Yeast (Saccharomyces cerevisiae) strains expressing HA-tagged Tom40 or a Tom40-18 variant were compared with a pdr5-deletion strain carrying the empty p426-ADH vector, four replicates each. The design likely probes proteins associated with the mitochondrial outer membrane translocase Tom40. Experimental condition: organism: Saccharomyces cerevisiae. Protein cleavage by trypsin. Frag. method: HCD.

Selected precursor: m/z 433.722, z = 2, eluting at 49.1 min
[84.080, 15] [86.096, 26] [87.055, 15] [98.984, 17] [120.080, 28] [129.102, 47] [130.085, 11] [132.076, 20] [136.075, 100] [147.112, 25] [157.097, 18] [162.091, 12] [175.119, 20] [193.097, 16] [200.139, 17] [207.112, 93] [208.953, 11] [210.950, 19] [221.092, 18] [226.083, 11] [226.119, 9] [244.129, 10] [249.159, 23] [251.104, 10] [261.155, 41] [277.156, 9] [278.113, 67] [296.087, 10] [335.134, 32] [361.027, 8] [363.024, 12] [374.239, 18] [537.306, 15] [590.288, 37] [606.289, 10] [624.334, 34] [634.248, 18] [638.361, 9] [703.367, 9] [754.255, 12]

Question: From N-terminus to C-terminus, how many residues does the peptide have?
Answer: Its length is 7 residues.

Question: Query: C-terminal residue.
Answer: K = lysine.

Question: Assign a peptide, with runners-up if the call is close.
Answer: NQSYLNK, almost certain

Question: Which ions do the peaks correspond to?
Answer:
immonium K-NH3 84.080
immonium L/I 86.096
a1 87.055
y1-H2O 129.102
y1-NH3 130.085
immonium Y 136.075
y1 147.112
b2-NH3 226.083
y2-NH3 244.129
y2 261.155
y3 374.239
y4 537.306
b5 606.289
y5 624.334

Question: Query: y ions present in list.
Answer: y1, y2, y3, y4 and y5.

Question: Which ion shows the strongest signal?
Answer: The peak at m/z 136.075 is immonium Y: the immonium ion of tyrosine.

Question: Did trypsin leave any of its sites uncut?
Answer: No.

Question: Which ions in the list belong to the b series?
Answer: b5.